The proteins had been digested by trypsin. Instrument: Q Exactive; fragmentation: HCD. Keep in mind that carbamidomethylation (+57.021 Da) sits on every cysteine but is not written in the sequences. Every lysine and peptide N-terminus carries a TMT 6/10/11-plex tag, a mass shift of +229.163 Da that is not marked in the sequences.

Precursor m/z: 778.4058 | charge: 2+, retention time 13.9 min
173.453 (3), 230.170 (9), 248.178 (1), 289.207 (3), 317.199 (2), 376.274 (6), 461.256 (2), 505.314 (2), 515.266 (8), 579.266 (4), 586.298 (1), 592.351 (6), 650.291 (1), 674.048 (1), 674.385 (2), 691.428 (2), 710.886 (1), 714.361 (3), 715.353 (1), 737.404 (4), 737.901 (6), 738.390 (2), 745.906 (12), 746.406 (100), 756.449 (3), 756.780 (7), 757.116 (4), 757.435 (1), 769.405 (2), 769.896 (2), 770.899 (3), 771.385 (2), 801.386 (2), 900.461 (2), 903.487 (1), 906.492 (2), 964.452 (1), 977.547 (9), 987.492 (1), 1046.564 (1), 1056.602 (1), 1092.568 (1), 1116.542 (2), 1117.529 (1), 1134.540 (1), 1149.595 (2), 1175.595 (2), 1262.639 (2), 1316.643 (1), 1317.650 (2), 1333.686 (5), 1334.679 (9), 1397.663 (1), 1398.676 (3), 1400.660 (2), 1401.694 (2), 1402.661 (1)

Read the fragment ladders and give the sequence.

The precursor sits at m/z 778.4058 with charge 2+, so the neutral mass is 1554.797 Da.

y ions: C-terminus first, starting mass water plus a proton (19.018):
y1 376.274: +357.256 = K(+229.16)
y2 505.314: +129.040 = E
y3 592.351: +87.037 = S
y4 691.428: +99.077 = V
y? 977.547: +286.119 = a gap of unknown composition
y? 1092.568: +115.021 = D
Going from the last y ion to the whole peptide (MH+): 463.24 = tentatively M(+15.99) + S, after taking off the terminal +229.16, order unknown

b series (read from the N-terminus; start 1.007, a proton):
b1 317.199: +316.192 = S with the terminal +229.16
b3 579.266: +262.067 = tentatively D + M(+15.99), or M + M, order unknown
b4 650.291: +71.025 = A
b? 964.452: +314.161 = a gap of unknown composition
MH+ - H2O - last b ion: 573.34 = a gap of unknown composition

The complement of y 1092.568 lies 147.04 from b 317.199: M(+15.99)
The complement of y 691.428 lies 215.09 from b 650.291: tentatively N + T, or Q + S, order unknown

Sequence with mass gaps: SM[+15.9949]DA<gap 215.09>VSEK.

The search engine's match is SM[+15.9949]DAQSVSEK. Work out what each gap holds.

215.09 = QS (calculated 215.091)
Its calculated mass is 1554.797 Da, and the precursor gives 1554.797.

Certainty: 99%
Peak annotations: cleaved tag (230.17), a1 (289.21), b1 (317.20), y1 (376.27), y2 (505.31), b3-CH4SO (515.27), b3 (579.27), b4-CH4SO (586.30), y3 (592.35), b4 (650.29), y4-NH3 (674.39), y4 (691.43), b5-CH4SO (714.36), parent-CH4SO^2+ (746.41), parent-H2O^2+ (769.41), parent-NH3^2+ (769.90), b6-CH4SO (801.39), b7-CH4SO (900.46), y6 (906.49), b7 (964.45), y7 (977.55), b8-CH4SO (987.49), y8 (1092.57)